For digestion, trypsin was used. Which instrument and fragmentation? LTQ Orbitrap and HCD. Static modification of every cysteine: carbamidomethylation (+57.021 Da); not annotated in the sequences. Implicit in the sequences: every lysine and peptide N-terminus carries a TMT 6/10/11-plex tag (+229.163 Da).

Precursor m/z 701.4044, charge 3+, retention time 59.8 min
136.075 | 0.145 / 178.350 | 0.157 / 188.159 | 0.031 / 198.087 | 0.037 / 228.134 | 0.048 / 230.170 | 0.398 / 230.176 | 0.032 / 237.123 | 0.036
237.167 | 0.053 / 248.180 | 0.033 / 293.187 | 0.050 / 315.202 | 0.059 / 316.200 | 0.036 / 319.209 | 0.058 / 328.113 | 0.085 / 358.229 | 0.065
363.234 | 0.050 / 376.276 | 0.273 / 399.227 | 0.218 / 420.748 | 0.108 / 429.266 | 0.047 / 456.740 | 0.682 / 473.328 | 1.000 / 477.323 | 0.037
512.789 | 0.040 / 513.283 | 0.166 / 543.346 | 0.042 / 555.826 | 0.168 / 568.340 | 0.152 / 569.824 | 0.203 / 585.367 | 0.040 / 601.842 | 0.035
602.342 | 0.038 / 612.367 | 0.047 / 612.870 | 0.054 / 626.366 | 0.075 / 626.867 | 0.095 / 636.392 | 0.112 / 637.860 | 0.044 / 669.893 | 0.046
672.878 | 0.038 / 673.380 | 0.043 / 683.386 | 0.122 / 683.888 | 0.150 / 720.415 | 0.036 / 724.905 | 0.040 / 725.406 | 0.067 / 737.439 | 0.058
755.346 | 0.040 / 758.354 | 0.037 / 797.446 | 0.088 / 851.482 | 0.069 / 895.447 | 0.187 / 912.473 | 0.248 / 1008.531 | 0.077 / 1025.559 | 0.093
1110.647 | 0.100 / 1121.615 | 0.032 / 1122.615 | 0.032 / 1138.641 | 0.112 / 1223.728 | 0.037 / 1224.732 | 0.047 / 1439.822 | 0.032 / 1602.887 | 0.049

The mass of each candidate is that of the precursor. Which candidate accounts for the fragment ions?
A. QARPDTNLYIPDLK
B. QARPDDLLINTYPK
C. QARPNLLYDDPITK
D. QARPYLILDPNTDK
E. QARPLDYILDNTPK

QARPDDLLINTYPK, labeled B. Matched b and y ions stand at 7 for A, 20 for B, 6 for C, 5 for D and 7 for E.

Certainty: very strong
What each peak is:
376.276  y1 +K
473.328  y2 +P
237.167  y2++
636.392  y3 +Y
737.439  y4 +T
851.482  y5 +N
358.229  b1 +Q
429.266  b2 +A
585.367  b3 +R
293.187  b3++
797.446  b5 +PD
399.227  b5++
912.473  b6 +D
456.740  b6++
1025.559  b7 +L
513.283  b7++
1138.641  b8 +L
569.824  b8++
626.366  b9++ +I
683.386  b10++ +N
720.415  y4-NH3
568.340  b3-NH3
895.447  b6-NH3
1008.531  b7-NH3
1121.615  b8-NH3
724.905  b11-H2O++
1110.647  a8
228.134  internal IN
328.113  internal PDD
136.075  Imm-Y
230.170  tag ion
626.867  b9++ iso1
683.888  b10++ iso1
725.406  b11-H2O++ iso1
1122.615  b8-NH3 iso1